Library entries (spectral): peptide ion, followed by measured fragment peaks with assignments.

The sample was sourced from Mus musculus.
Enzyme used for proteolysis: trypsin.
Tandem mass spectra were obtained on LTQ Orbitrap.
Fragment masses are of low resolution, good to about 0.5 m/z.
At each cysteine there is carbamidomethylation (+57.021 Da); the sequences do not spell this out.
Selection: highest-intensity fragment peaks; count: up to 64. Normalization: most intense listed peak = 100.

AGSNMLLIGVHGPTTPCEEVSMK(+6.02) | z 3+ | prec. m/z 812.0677
-----
545.4   12
556.5   11
574.3   10 <b6>
632.4   15
642.8   11 <y11^2+>
668.7   9
670.3   20 <b7-NH3>
671.4   19
696.5   18
697.5   9
698.6   25
707.7   11
716.6   15 <b15-H2O^2+>
722.4   11
725.5   23 <b15^2+>
731.3   12
737.6   16
738.5   11
739.8   48 <y13^2+>
757.7   10
763.3   39
764.2   10
765.1   13 <b16-H2O^2+>
768.5   24
769.5   54 <y21^3+>
776.2   11
780.5   14
781.9   28
783.4   36
784.6   18
785.4   17
786.2   12
787.4   9
788.6   18 <y22^3+>
789.6   65 <y14^2+>
790.6   34
791.5   16
793.7   66
794.4   41
795.2   32
796.4   26
797.4   17
798.4   22
799.7   94
800.4   33 <b8>
802.8   22
803.6   10
869.0   11
872.4   22
873.8   36
874.5   67 <y16^2+>
929.3   17
930.3   57
931.0   69 <y17^2+>
931.6   18
985.4   37 <y8>
986.8   53
987.6   100 <y18^2+>
1006.1   10
1023.5   9
1053.1   34 <y19^2+>
1064.7   10
1109.9   15 <y20^2+>
1341.5   13 <y12>
-----
Probability: 99%

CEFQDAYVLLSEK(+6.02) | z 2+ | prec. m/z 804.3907
-----
289.7   9
368.4   10
369.3   14 <y3>
425.2   15
437.2   18 <b3>
482.4   20 <y4>
538.2   15
585.2   21
595.5   19 <y5>
599.6   23
600.8   12
621.6   10
622.5   9
623.2   9
637.5   10
648.5   10
656.1   12
663.3   11 <b5-NH3>
680.2   27 <b5>
681.1   16
682.4   18
688.8   9
689.7   14
696.5   12
703.6   16
718.2   14
723.9   10
724.7   24 <y12^2+>
731.4   11
745.9   13
747.9   11
751.5   10 <b6>
760.4   29
761.5   13
768.0   11
773.3   16
776.5   11
778.4   12
779.6   17
781.8   12
782.6   44
785.4   43
786.4   59
787.2   32
792.0   14
794.7   100
795.5   43
857.7   20 <y7>
902.2   12
914.6   15 <b7>
928.6   30 <y8>
987.6   10
988.7   17
995.7   14
1013.4   20 <b8>
1043.5   53 <y9>
1071.6   12
1087.8   12
1103.4   12
1122.7   14
1126.7   12 <b9>
1171.7   23 <y10>
1239.6   29 <b10>
1318.7   39 <y11>
-----
Probability: 99%

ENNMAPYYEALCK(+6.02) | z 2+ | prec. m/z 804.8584
-----
340.1   12 <b3-H2O>
341.1   4
394.9   11
458.3   3
471.0   34 <b4-H2O>
472.1   6
489.2   4 <b4>
497.3   4 <y4>
525.1   4
526.0   8
542.0   16 <b5-H2O>
543.1   12
544.1   2
553.1   2
560.2   14 <b5>
561.3   3 <b5 iso1>
565.2   4
577.8   2
579.8   2
622.1   3
625.8   2
626.4   3
628.3   6
675.0   6
677.3   2
683.2   3
694.0   2
705.6   2
729.4   6
761.4   3
773.7   2
778.5   4
782.9   6
786.6   13
787.5   26
788.5   4
789.3   5 <y6>
795.7   28 <precursor-H2O^2+>
796.4   7
844.3   6
902.3   2
903.3   2
915.3   8
916.3   4
964.4   3
965.4   3 <b8-H2O>
966.2   2
969.5   2
1011.4   3
1014.5   2
1031.5   3 <y8-H2O>
1048.8   18
1049.5   100 <y8>
1050.4   39 <y8 iso1>
1066.5   2
1067.5   2
1119.9   9
1120.6   34 <y9>
1121.5   11 <y9 iso1>
1179.8   3
1196.4   3
1251.4   6
1252.5   3
1461.3   2
-----
Probability: 99%

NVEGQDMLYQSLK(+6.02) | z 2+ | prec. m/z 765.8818
-----
343.2   14 <b3>
348.2   8
352.9   8
353.5   11
412.2   10
455.3   16
463.4   9
481.4   24 <y4>
543.3   8
566.5   13 <y9^2+>
583.6   17
584.4   24
622.9   30
624.0   8
633.2   9
643.2   18 <b6>
644.4   58 <y5>
650.5   14
651.7   25
656.2   12
659.2   58 <y11^2+>
664.9   12
678.6   8
687.0   14
692.4   10
707.9   17
708.9   9
721.0   8
722.5   17
728.9   8
740.4   9 <y6-NH3>
743.0   8
744.4   26
747.4   67
748.6   54
749.7   13
753.7   9
756.1   100
757.2   49
805.0   16
805.9   13
819.3   8
825.6   8
869.5   9
870.3   21 <b8-NH3 or y7-H2O>
887.5   20 <b8>
888.6   26 <y7>
1003.5   52 <y8>
1032.2   11
1033.3   19 <b9-NH3>
1047.5   9
1050.1   11
1131.6   10 <y9>
1147.6   10
1148.6   12
1178.6   15 <b10>
1183.7   16
1188.5   81 <y10>
1265.7   11
1276.7   11
1317.2   18
1317.8   62 <y11>
1360.4   10 <b12-H2O>
1378.6   20 <b12>
-----
Probability: 99%

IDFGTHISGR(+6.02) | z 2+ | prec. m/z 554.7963
-----
238.3   2
288.1   5 <y5^2+>
325.2   12 <y3>
329.7   2
338.7   2
367.3   3
403.1   2
409.7   2
431.8   21 <y8-H2O^2+>
438.2   11 <y4>
439.3   2 <y4 iso1>
440.7   100 <y8^2+>
441.3   9
464.2   2
480.6   2
482.1   3
489.1   3
497.2   2
498.3   15 <y9^2+>
499.5   2
500.5   2
503.2   2
505.7   2
506.6   2
511.3   1
512.3   2
515.1   3
516.1   3 <b5-H2O>
518.4   8
519.3   2
521.5   2
523.6   5
524.4   3
525.6   2
527.0   4
528.0   3
530.5   4
531.5   3
532.1   2
532.8   5
534.3   3 <b5>
535.7   3
536.4   29
537.3   8
538.5   3
539.6   10
540.6   5
541.9   8
542.9   4
543.6   7
544.6   8
545.7   50 <precursor-H2O^2+>
575.2   14 <y5>
576.4   2 <y5 iso1>
633.4   2
643.3   2
653.2   2 <b6-H2O>
671.2   5 <b6>
676.3   5 <y6>
733.3   16 <y7>
784.4   8 <b7>
807.2   4
808.3   3
880.4   10 <y8>
-----
Probability: 99%

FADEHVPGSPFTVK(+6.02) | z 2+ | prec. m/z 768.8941
-----
249.2   1
294.2   3
322.3   2
366.2   3
481.2   2
523.3   2
537.8   2
552.4   2
572.2   2
578.3   1
582.2   1
597.5   3 <y5>
600.3   12 <b5>
602.4   2
624.0   3
625.1   3
633.0   25
634.2   1
649.3   1
650.3   2
654.2   2
659.9   3 <y12^2+>
668.4   2
671.3   10 <a6>
674.5   29
681.2   6 <b6-H2O>
683.6   8
686.4   3 <y13-H2O^2+>
695.4   1
699.2   77 <b6>
700.4   4 <b6 iso1>
701.4   1
702.7   2
704.3   2
725.3   1
741.6   3 <y7>
746.8   2
750.6   13
751.4   6
755.8   2
759.6   27 <precursor-H2O^2+>
820.4   7 <y8-H2O>
834.5   2
835.5   2
836.4   3
837.6   12
838.5   100 <y8>
839.4   3 <y8 iso1>
869.2   5
870.3   1
936.7   2
937.5   10 <y9>
940.2   7 <b9>
941.3   2 <b9 iso1>
1051.4   2
1068.3   5
1069.3   2
1074.6   4 <y10>
1224.4   3
1242.4   3
1243.4   2
1264.7   3
1265.5   2
1384.6   3 <b13>
-----
Probability: 99%